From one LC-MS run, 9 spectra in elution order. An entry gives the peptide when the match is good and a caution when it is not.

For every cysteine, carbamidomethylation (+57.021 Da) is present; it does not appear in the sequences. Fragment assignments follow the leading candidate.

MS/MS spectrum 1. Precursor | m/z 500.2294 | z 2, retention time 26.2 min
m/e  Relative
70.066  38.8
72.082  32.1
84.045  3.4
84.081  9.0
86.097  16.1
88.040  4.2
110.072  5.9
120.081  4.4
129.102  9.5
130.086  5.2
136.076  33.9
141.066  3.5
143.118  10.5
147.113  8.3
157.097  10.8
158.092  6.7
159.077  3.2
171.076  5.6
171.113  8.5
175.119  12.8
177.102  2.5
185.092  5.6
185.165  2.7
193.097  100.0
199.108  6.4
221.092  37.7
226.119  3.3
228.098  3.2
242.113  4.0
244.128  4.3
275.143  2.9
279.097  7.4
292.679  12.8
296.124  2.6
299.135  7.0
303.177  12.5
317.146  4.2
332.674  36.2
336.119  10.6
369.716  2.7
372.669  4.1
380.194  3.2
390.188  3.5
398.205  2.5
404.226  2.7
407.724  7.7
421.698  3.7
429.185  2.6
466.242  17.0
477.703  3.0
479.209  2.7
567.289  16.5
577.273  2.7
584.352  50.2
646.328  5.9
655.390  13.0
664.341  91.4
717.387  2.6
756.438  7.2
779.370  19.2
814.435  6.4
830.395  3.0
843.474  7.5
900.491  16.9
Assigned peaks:
| m/z | ion |
|---|---|
| 175.119 | y1 |
| 303.177 | y3 |
| 466.242 | y4 |
| 567.289 | y5 |
| 664.341 | y6 |
| 332.674 | y6^2 |
| 779.370 | y7 |
| 390.188 | y7^2 |
| 221.092 | b2 |
| 336.119 | b3 |
| 158.092 | y1-17 |
| 275.143 | y5-18^2 |
| 646.328 | y6-18 |
| 193.097 | a2 |
| 171.113 | int. PT-28 |
| 199.108 | int. PT |
| 279.097 | int. YD |
| 70.066 | imm. P |
| 88.040 | imm. D |
| 136.076 | imm. Y |
Putative IDs:
  GYDPTYGAR (prob. 90%)
Theoretical neutral mass: 998.4458 Da
Likely also present: VGSTAPQALR [z=2] - b2 157.097, b3 244.128, y5 584.352, y6 655.390, y7 756.438, y8 843.474, y9 900.491

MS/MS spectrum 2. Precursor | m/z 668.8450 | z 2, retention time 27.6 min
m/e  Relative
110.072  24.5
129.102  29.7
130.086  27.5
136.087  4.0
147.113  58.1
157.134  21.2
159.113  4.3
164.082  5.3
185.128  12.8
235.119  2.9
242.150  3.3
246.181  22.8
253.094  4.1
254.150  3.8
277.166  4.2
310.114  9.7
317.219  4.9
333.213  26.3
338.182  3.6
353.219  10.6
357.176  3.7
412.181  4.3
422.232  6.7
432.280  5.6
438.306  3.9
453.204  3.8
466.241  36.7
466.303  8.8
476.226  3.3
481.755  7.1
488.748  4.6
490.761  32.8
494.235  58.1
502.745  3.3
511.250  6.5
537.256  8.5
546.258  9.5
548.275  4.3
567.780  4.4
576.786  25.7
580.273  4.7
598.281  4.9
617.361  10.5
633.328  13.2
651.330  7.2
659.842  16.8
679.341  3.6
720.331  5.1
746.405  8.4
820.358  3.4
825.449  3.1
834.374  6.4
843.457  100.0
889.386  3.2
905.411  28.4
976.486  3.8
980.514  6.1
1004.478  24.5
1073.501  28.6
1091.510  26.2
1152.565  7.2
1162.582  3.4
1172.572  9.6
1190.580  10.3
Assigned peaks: no ion series assigned
Putative IDs: no reliable match

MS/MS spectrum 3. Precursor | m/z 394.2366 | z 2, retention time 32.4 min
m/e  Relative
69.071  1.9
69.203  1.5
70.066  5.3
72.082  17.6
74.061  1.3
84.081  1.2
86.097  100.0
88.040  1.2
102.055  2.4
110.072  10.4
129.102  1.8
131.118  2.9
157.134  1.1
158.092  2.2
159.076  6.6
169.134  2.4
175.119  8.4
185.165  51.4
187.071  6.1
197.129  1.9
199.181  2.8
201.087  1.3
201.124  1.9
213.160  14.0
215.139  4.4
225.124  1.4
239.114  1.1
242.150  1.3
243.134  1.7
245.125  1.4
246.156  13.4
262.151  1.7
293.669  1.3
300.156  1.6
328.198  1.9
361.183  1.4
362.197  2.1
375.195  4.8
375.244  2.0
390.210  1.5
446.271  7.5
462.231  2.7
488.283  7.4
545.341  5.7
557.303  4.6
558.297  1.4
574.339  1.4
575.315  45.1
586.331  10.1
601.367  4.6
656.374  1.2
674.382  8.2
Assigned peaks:
| m/z | ion |
|---|---|
| 175.119 | y1 |
| 246.156 | y2 |
| 361.183 | y3 |
| 462.231 | y4 |
| 575.315 | y5 |
| 674.382 | y6 |
| 213.160 | b2 |
| 158.092 | y1-17 |
| 557.303 | y5-18 |
| 656.374 | y6-18 |
| 185.165 | a2 |
| 159.076 | int. DA-28 |
| 187.071 | int. DA |
| 197.129 | int. LT-18 |
| 215.139 | int. LT |
| 72.082 | imm. V |
| 74.061 | imm. T |
| 86.097 | imm. L/I |
| 88.040 | imm. D |
Putative IDs:
  IVLTDAR (prob. 90%)
Theoretical neutral mass: 786.4600 Da; From protein: DNA gyrase subunit B (gyrB, A0ABX6EFU8)

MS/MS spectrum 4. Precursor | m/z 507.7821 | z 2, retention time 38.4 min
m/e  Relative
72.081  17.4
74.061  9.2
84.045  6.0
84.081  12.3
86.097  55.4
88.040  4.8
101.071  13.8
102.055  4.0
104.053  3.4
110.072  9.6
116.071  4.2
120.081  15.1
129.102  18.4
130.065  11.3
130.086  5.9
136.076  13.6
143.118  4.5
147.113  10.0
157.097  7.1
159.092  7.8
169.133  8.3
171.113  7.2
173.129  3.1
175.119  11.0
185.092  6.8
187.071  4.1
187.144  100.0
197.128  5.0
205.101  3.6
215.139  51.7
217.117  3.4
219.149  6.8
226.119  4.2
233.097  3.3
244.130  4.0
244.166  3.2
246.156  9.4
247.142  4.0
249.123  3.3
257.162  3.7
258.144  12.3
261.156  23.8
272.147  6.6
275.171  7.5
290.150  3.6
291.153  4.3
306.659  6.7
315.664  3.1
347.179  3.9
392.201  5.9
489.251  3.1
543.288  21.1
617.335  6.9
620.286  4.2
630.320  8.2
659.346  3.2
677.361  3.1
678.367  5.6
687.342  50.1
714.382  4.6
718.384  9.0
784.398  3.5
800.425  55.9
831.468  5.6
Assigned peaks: no ion series assigned
Putative IDs: unidentified

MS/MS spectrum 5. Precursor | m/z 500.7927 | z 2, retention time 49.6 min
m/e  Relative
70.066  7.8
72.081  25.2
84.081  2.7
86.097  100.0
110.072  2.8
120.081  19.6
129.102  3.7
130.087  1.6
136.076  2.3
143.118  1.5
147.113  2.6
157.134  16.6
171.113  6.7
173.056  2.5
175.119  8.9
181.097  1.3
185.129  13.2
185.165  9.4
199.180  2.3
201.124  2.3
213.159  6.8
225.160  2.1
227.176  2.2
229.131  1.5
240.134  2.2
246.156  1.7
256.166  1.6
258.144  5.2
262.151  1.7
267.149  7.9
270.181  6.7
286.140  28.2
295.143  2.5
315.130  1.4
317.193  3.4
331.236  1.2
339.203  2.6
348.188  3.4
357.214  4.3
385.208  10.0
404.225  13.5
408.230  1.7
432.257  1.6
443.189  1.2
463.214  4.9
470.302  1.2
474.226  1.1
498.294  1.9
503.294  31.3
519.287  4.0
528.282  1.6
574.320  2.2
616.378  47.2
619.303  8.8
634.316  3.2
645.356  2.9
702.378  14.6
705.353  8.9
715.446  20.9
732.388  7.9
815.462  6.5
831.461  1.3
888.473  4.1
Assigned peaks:
| m/z | ion |
|---|---|
| 175.119 | y1 |
| 246.156 | y2 |
| 503.294 | y4 |
| 616.378 | y5 |
| 185.129 | b2 |
| 385.208 | b4 |
| 498.294 | b5 |
| 229.131 | y2-17 |
| 157.134 | a2 |
| 357.214 | a4 |
| 240.134 | int. EK-18 |
| 258.144 | int. EK |
| 84.081 | imm. K-17 |
| 86.097 | imm. L/I |
Putative IDs:
  LAEALEKAR (prob. 40%)

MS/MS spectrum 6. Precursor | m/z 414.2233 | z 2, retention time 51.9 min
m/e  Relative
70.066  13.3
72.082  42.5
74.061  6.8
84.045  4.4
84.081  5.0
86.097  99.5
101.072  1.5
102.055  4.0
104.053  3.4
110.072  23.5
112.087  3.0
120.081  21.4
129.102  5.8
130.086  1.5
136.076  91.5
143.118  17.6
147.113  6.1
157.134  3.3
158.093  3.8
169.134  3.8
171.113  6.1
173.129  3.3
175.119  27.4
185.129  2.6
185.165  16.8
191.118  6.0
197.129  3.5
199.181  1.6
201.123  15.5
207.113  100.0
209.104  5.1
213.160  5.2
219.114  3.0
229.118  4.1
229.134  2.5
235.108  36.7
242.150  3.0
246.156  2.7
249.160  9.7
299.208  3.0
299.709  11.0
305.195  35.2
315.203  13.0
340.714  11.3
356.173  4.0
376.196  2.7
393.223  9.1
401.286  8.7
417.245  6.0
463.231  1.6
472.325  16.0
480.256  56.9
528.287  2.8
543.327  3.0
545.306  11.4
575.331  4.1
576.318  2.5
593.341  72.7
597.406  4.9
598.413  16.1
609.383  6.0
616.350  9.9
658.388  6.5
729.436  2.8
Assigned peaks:
| m/z | ion |
|---|---|
| 175.119 | y1 |
| 246.156 | y2 |
| 393.223 | y3 |
| 480.256 | y4 |
| 593.341 | y5 |
| 235.108 | b2 |
| 158.093 | y1-17 |
| 376.196 | y3-17 |
| 463.231 | y4-17 |
| 575.331 | y5-18 |
| 576.318 | y5-17 |
| 207.113 | a2 |
| 173.129 | int. LS-28 |
| 191.118 | int. FA-28 |
| 201.123 | int. LS |
| 219.114 | int. FA |
| 86.097 | imm. L/I |
| 112.087 | imm. R-17 |
| 120.081 | imm. F |
| 136.076 | imm. Y |
Putative IDs:
  AYLSFAR (prob. 90%)
Theoretical neutral mass: 826.4337 Da

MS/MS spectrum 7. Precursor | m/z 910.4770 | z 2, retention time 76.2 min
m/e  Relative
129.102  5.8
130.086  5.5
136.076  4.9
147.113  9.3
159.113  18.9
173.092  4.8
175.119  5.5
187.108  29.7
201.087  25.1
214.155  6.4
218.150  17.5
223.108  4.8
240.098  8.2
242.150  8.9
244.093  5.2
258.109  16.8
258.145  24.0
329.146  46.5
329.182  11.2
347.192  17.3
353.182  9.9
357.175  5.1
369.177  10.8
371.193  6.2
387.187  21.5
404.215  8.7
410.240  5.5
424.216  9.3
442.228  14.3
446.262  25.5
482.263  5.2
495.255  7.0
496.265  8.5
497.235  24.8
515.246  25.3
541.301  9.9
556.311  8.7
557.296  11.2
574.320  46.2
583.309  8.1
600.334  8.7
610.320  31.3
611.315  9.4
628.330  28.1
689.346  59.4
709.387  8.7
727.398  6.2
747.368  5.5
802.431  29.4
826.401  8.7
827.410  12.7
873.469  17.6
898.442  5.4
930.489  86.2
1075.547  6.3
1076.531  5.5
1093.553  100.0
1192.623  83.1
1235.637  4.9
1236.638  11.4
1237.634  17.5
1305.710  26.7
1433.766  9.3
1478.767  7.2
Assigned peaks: no ion series assigned
Putative IDs: not identified

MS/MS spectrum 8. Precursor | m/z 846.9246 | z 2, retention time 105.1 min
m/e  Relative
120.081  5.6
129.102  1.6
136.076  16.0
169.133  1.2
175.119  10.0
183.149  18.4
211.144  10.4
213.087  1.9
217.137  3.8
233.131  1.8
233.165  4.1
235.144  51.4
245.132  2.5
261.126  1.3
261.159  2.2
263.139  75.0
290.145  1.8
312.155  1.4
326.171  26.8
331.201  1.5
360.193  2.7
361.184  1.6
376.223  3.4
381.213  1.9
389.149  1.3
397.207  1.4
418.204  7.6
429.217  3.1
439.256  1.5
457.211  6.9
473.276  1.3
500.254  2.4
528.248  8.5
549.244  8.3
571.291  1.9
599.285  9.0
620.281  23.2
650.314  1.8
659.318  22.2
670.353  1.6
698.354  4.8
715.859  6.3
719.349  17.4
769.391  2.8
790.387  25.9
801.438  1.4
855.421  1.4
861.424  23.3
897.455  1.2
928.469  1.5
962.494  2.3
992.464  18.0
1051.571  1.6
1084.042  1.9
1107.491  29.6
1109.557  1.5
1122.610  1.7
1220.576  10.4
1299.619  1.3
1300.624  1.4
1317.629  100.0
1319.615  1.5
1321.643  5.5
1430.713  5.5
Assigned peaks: no ion series assigned
Putative IDs: no reliable match

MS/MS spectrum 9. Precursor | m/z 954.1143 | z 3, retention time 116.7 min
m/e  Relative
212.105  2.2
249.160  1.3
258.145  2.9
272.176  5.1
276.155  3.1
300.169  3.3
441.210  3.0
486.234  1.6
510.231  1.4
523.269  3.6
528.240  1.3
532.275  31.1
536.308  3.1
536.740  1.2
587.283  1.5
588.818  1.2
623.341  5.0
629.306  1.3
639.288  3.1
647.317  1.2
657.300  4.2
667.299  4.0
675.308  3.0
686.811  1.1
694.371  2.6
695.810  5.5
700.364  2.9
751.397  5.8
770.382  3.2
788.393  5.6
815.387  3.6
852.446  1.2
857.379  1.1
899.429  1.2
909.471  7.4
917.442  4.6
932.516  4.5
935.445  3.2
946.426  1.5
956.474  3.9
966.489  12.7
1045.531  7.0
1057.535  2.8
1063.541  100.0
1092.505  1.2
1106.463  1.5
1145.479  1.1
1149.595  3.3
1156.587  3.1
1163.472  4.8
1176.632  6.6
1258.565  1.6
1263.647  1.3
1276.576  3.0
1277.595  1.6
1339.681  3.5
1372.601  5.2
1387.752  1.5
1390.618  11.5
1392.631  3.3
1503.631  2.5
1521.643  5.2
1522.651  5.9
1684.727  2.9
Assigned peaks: no ion series assigned
Putative IDs: not identified

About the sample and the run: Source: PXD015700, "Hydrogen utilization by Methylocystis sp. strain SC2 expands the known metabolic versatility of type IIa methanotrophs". Derived from Methylocystis hydrogenophila. The study tests whether the type IIa methanotroph Methylocystis sp. strain SC2 can use hydrogen together with methane to raise biomass and protein yield. Cultures were grown at different CH4/O2 ratios with or without added H2, and their proteomes were compared by label-free proteomics. The sample: strain: SC2; material: cells. Digestion protease: trypsin. The measurements were made on Q Exactive.